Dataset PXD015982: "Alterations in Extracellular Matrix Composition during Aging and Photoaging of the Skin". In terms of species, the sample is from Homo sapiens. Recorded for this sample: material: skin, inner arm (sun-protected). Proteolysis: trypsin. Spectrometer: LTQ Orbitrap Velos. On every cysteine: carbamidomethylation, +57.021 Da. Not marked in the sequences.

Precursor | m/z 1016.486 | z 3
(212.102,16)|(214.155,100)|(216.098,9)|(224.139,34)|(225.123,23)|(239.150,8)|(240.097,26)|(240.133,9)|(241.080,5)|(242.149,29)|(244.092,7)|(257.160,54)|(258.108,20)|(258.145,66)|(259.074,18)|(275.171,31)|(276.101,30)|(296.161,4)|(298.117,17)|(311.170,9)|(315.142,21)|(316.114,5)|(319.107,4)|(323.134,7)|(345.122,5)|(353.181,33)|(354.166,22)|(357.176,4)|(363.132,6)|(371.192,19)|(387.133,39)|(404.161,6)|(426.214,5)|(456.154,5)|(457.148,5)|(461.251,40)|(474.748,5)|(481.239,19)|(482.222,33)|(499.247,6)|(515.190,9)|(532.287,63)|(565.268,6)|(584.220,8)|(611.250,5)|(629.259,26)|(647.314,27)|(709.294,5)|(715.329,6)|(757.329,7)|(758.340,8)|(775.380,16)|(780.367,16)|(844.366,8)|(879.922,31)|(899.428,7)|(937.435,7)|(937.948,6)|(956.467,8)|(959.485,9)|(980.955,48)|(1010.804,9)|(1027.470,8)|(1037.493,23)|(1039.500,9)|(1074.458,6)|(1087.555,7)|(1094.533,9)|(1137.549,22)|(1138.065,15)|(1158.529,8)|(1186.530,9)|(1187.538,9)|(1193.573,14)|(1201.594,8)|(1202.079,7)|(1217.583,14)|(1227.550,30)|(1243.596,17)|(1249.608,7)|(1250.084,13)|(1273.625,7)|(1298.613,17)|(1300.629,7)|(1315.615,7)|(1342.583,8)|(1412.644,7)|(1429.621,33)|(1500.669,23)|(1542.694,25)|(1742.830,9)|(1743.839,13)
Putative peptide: QIEQM[Oxidation]QSLISDAEERGEQALQDAWQK - 99%
Elemental formula: C127H203N37O48S
Share of listed intensity explained: 63%
Species: Homo sapiens
Measured neutral mass: 3046.436 Da
Marked peaks:
  214.16 a2
  216.10 internal-QS
  224.14 b2-18
  225.12 b2-17
  240.10 internal-EQ-18
  242.15 b2
  244.09 internal-QD
  257.16 y2-18
  258.11 internal-EQ
  258.15 y2-17
  275.17 y2
  276.10 internal-QM[Oxidation]
  316.11 internal-DAE
  345.12 internal-M[Oxidation]QS-18
  353.18 b3-18
  354.17 b3-17
  357.18 internal-LQD
  363.13 internal-M[Oxidation]QS
  371.19 b3
  404.16 internal-QM[Oxidation]Q
  461.25 y3
  481.24 b4-18
  482.22 b4-17
  499.25 b4
  532.29 y4
  629.26 b5-17
  647.31 y5
  757.33 b6-17
  758.34 y6-17
  775.38 y6
  879.92 y15^2
  937.44 y16^2
  959.49 y8
  980.96 b17^2
  1010.80 parent-17^3
  1037.49 y18^2
  1087.56 b9
  1137.55 y20^2
  1201.59 y21^2
  1250.08 b22-17^2
  1273.63 y11